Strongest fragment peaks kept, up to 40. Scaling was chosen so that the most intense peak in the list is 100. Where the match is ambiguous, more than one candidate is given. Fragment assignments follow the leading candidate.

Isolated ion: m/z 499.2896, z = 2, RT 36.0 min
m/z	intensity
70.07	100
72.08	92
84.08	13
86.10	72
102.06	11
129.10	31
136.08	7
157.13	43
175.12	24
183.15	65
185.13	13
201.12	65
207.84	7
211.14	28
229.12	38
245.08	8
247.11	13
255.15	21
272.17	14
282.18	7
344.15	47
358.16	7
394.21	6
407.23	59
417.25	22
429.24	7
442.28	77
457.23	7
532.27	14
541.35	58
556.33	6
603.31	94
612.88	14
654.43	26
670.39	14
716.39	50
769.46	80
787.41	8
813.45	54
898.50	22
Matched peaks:
ion	m/z
y1 +R	175.12
y3 +IE	417.25
y4 +D	532.27
y5 +A	603.31
y6 +L	716.39
y7 +P	813.45
y7²⁺	407.23
b2 +AL	185.13
b3 +P	282.18
a2	157.13
internal LP-CO	183.15
internal DI-CO	201.12
internal LP	211.14
internal DI	229.12
internal DIE	358.16
P immonium	70.07
L/I immonium	86.10
E immonium	102.06
Call: ALPLADIER
Match probability: 99%
Modifications: none
Calculated mass: 996.5604 Da
Precursor mass error: +4.3 ppm
Precursor neutral mass: 996.565 Da

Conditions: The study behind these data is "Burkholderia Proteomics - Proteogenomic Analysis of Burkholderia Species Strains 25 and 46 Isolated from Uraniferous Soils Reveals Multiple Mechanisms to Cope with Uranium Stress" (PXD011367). The specimen is from Burkholderia sp. H5.7(2011). Sample details: strain: SRS-46; genome: SAMN08567954; material: cells; treatment: untreated (no uranium); dose: 0 µM uranium; time: 1 day; medium: 4 M medium with 0.04% yeast extract. Digested with trypsin. For these measurements the instrument was Q Exactive.